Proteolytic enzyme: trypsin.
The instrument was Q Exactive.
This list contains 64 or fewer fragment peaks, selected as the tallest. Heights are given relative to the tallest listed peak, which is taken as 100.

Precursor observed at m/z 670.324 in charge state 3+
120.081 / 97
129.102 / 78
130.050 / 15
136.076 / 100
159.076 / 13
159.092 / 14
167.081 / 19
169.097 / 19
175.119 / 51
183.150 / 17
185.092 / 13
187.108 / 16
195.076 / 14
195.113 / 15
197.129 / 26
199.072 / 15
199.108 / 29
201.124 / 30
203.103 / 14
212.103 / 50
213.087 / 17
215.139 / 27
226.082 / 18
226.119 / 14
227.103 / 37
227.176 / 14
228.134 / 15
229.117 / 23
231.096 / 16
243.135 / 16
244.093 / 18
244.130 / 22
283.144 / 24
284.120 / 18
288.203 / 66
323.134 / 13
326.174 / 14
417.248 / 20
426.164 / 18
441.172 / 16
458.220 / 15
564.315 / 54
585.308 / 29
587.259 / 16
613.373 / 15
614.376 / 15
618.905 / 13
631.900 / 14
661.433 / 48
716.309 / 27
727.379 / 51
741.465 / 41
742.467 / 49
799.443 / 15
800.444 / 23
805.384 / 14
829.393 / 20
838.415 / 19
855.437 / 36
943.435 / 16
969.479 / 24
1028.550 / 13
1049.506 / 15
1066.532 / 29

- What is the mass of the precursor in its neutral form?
  The m/z less the proton mass (1.00728), all multiplied by 3, is 2007.950 Da.

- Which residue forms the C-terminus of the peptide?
  Arginine, written R.

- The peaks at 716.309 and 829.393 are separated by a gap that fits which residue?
  For a gap of 113.084, the match is leucine or isoleucine (L/I), with residue mass 113.084.

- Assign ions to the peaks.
  Imm-Y = 136.076, Imm-F = 120.081, y2+ = 288.203, y4+ = 564.315, y5+ = 727.379, y1+ = 175.119, int NP = 212.103, b2-NH3+ = 227.103, y6+ = 855.437, int VE-CO = 201.124, y8+ = 1066.532, b6+ = 716.309, int EL-CO = 215.139, y7+ = 969.479, int VE = 229.117, b2+ = 244.130, b7+ = 829.393, y3+ = 417.248, y6-NH3+ = 838.415, int EL = 243.135, b8+ = 943.435, b4+ = 458.220, y8-NH3+ = 1049.506, int LN = 228.134, b2-H2O+ = 226.119

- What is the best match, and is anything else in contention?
  - KDDVEELNPNQYFEIR	99%

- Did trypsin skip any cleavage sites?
  Cleavage was missed after K1, for a total of 1.

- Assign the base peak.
  You are looking at Imm-Y at m/z 136.076, which corresponds to the immonium ion of tyrosine.

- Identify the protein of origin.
  lysine--tRNA ligase (AA0117_g5146, A0A4Q4NJ46, Alternaria alternata), residues 62 to 77 (other genes whose proteins hold it: 1).